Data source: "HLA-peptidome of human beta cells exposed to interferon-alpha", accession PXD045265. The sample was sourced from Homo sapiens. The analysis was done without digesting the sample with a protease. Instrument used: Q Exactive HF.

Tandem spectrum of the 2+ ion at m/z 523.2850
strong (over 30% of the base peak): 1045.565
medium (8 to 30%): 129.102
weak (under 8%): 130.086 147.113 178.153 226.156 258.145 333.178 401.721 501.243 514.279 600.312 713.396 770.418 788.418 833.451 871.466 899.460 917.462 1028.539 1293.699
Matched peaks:
| m/z | ion |
|---|---|
| 147.113 | y1 +K |
| 333.178 | y3 +DA |
| 917.462 | y8 |
| 258.145 | b2 +KE |
| 600.312 | b5 +GER |
| 713.396 | b6 +L |
| 899.460 | b8 +DA |
| 129.102 | y1-H2O |
| 130.086 | y1-NH3 |
| 770.418 | y7-H2O |
| 871.466 | a8 |
| 514.279 | precursor-H2O^2 |
| 1045.565 | precursor |
Proposed sequence: KEGERLDAK
Estimated confidence: high
Formula: C43H76N14O16 | Monoisotopic mass: 1044.5564 Da | Matched intensity: 91% | Neutral mass: 1044.555 Da